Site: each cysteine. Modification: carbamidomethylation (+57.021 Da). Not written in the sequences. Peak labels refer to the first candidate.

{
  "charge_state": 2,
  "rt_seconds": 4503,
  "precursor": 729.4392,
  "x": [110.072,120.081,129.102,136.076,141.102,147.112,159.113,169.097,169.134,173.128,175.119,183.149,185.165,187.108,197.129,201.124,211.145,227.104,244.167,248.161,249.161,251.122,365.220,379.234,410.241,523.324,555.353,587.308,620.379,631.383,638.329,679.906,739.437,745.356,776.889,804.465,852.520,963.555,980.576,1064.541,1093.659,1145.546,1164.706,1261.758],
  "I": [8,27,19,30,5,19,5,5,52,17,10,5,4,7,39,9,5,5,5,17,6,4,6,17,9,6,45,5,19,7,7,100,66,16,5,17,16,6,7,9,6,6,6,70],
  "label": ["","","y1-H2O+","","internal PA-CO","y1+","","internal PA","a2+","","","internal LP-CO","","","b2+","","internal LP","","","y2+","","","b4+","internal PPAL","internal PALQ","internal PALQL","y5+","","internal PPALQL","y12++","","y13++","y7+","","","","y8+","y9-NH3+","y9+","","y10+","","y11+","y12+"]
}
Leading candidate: VPPALQLPSPPITK, probability 0.99
Chemical formula: C69H116N16O18
Mass error: -1.0 ppm
Bond coverage: 10 of 13

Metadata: The biological source of the sample is Solanum lycopersicum. Peptides were generated by digestion with trypsin. These spectra were measured on Q Exactive.